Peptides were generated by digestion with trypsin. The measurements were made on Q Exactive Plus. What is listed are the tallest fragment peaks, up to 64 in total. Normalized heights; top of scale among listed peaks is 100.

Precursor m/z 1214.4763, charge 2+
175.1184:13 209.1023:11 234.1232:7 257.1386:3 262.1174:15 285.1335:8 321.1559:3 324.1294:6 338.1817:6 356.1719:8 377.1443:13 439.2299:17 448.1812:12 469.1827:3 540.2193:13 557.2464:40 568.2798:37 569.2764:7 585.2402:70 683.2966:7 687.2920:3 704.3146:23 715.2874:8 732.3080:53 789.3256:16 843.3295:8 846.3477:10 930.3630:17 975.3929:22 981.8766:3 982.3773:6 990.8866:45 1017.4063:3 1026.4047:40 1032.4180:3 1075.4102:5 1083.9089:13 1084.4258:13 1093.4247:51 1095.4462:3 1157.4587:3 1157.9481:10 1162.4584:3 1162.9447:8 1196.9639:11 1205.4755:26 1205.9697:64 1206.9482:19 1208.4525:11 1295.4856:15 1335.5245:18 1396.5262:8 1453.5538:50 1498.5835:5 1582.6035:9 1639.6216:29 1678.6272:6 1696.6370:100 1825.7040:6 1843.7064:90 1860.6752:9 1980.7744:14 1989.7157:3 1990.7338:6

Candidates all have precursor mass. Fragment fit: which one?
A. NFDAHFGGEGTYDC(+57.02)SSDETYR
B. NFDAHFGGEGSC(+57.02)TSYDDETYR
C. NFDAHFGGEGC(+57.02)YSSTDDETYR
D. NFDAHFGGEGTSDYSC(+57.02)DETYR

The answer is D.

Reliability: 99%
Ion assignments: 175.1184 is y1; 338.1817 is y2; 439.2299 is y3; 683.2966 is y5; 843.3295 is y6; 930.3630 is y7; 1093.4247 is y8; 1208.4525 is y9; 1295.4856 is y10; 1396.5262 is y11; 1453.5538 is y12; 1582.6035 is y13; 1639.6216 is y14; 1696.6370 is y15; 1843.7064 is y16; 1980.7744 is y17; 990.8866 is y17++; 1026.4047 is y18++; 1083.9089 is y19++; 1157.4587 is y20++; 262.1174 is b2; 377.1443 is b3; 448.1812 is b4; 585.2402 is b5; 732.3080 is b6; 789.3256 is b7; 846.3477 is b8; 975.3929 is b9; 1032.4180 is b10; 1335.5245 is b13; 1498.5835 is b14; 1860.6752 is b17; 1989.7157 is b18; 321.1559 is y2-NH3; 1075.4102 is y8-H2O; 1678.6272 is y15-H2O; 1825.7040 is y16-H2O; 981.8766 is y17-H2O++; 982.3773 is y17-NH3++; 1017.4063 is y18-H2O++; 715.2874 is b6-NH3; 234.1232 is a2; 557.2464 is a5; 704.3146 is a6; 1205.4755 is parent-H2O++; 1205.9697 is parent-NH3++; 209.1023 is int AH; 257.1386 is int HF-CO; 285.1335 is int HF; 324.1294 is int DAH; 356.1719 is int AHF; 1990.7338 is b18 isotope